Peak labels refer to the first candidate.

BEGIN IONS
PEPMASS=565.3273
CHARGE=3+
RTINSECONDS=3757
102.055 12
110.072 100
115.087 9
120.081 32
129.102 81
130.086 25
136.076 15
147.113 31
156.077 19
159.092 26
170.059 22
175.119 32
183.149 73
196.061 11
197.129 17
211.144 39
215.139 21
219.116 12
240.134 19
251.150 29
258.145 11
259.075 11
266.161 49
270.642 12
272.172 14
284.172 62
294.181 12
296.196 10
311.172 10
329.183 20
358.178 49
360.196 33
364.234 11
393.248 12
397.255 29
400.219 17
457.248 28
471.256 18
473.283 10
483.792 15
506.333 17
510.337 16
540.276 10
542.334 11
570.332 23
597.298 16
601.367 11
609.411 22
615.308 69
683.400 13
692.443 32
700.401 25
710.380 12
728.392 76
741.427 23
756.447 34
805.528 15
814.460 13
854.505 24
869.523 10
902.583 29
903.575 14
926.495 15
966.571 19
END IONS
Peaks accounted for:
y1 +K	147.11
y2 +H	284.17
y3 +I	397.26
y4 +I	510.34
y5 +V	609.41
y6 +M[Oxidation]	756.45
y7 +L	869.52
y8 +P	966.57
y8++	483.79
y13++	683.40
b2 +KE	258.15
b3 +A	329.18
b4 +A	400.22
b5 +A	471.26
b7 +SG	615.31
b8 +L	728.39
y1-H2O	129.10
y1-NH3	130.09
y2-H2O	266.16
y6-CH4SO	692.44
y7-CH4SO	805.53
y8-CH4SO	902.58
b2-H2O	240.13
b3-H2O	311.17
b6-H2O	540.28
b6-H2O++	270.64
b7-H2O	597.30
b8-H2O	710.38
a8	700.40
internal LP-CO	183.15
internal LP	211.14
internal IH	251.15
internal PLM[Oxidation]	358.18
internal LM[Oxidation]V	360.20
internal IIH	364.23
internal PLM[Oxidation]V	457.25
internal PLM[Oxidation]VI	570.33
Imm-E	102.06
Imm-H	110.07
Top candidate: KEAAASGLPLM[Oxidation]VIIHK
Estimated confidence: near certain
Elemental formula: C76H132N20O21S
Calculated monoisotopic mass: 1692.9597 Da
Precursor mass error: +0.2 ppm
Cleavages seen: 13 of 15
From protein: Thioredoxin domain-containing protein 12 (TXNDC12, O95881)
Residues: 48-63
Protein's organism: Homo sapiens
Precursor neutral mass: 1692.960 Da
Order not fixed by the main ion series: K1-E2, S6-G7

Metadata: This sample is of Homo sapiens origin. Sample details: strain: HUVEC (primary human umbilical vein endothelial cells); material: endothelial cells; extract: cytoplasmic protein fraction; treatment: untreated control; method: Q Exactive, data-dependent acquisition, label-free. Digest: trypsin. Dissociation method: HCD.